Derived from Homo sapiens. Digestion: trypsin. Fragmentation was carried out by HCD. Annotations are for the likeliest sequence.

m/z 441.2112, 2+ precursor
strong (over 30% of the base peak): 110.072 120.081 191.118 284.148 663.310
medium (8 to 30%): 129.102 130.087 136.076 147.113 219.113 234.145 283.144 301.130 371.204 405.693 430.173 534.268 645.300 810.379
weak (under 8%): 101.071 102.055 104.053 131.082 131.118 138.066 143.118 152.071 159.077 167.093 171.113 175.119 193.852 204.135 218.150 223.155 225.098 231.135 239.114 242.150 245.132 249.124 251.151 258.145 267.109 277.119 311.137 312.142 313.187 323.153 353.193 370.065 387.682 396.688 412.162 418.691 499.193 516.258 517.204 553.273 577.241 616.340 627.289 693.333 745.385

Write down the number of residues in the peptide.
The peptide has 7 residues.

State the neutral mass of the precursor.
880.408 Da, found by subtracting 1.00728 from the m/z and multiplying the difference by 2.

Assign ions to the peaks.
110.072 immonium H, 120.081 immonium F, 129.102 y1-H2O, 130.087 y1-NH3, 136.076 immonium Y, 147.113 y1, 191.118 a2, 219.113 b2, 225.098 internal HS, 234.145 y2, 249.124 internal FQ[Deamidated]-CO, 277.119 internal FQ[Deamidated], 301.130 internal YH, 323.153 y5-H2O^2+, 353.193 y3-H2O, 371.204 y3, 396.688 y6-H2O^2+, 405.693 y6^2+, 430.173 internal Q[Deamidated]YH, 516.258 y4-H2O, 517.204 internal Q[Deamidated]YHS, 534.268 y4, 577.241 internal FQ[Deamidated]YH, 645.300 y5-H2O, 663.310 y5, 810.379 y6

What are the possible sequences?
AFQ[Deamidated]YHSK
Assignment confidence: secure, 99%
Other candidates: nothing close